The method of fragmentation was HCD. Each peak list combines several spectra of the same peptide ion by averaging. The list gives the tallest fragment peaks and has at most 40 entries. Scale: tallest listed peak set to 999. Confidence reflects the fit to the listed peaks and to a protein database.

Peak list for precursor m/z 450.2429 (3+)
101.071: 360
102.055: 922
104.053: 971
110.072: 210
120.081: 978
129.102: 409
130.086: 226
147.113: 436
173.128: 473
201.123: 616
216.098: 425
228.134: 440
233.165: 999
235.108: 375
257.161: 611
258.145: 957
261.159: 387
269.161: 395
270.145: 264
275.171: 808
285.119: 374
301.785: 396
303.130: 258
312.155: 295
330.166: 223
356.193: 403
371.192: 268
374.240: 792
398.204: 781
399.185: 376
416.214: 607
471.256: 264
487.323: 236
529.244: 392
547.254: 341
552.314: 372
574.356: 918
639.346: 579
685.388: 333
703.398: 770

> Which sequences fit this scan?
QSSLMVESLVQK
Match confidence: 99%
Next best: nothing close

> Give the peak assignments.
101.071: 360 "a1+"
102.055: 922 "imm E"
104.053: 971 "imm M"
110.072: 210 "unassigned"
120.081: 978 "unassigned"
129.102: 409 "y1-H2O+"
130.086: 226 "y1-NH3+"
147.113: 436 "y1+"
173.128: 473 "int SL-CO"
201.123: 616 "int SL"
216.098: 425 "b2+"
228.134: 440 "int VQ"
233.165: 999 "unassigned"
235.108: 375 "unassigned"
257.161: 611 "y2-H2O+"
258.145: 957 "y2-NH3+"
261.159: 387 "unassigned"
269.161: 395 "unassigned"
270.145: 264 "unassigned"
275.171: 808 "y2+"
285.119: 374 "b3-H2O+"
301.785: 396 "unassigned"
303.130: 258 "b3+"
312.155: 295 "int ESL-H2O"
330.166: 223 "int ESL"
356.193: 403 "unassigned"
371.192: 268 "unassigned"
374.240: 792 "y3+"
398.204: 781 "b4-H2O+"
399.185: 376 "b4-NH3+"
416.214: 607 "b4+"
471.256: 264 "unassigned"
487.323: 236 "y4+"
529.244: 392 "b5-H2O+"
547.254: 341 "b5+"
552.314: 372 "unassigned"
574.356: 918 "y5+"
639.346: 579 "unassigned"
685.388: 333 "y6-H2O+"
703.398: 770 "y6+"

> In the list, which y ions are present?
y1, y2, y3, y4, y5 and y6.

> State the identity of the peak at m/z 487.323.
m/z 487.323 represents y4+, namely the last 4 residues (LVQK), charge 1+.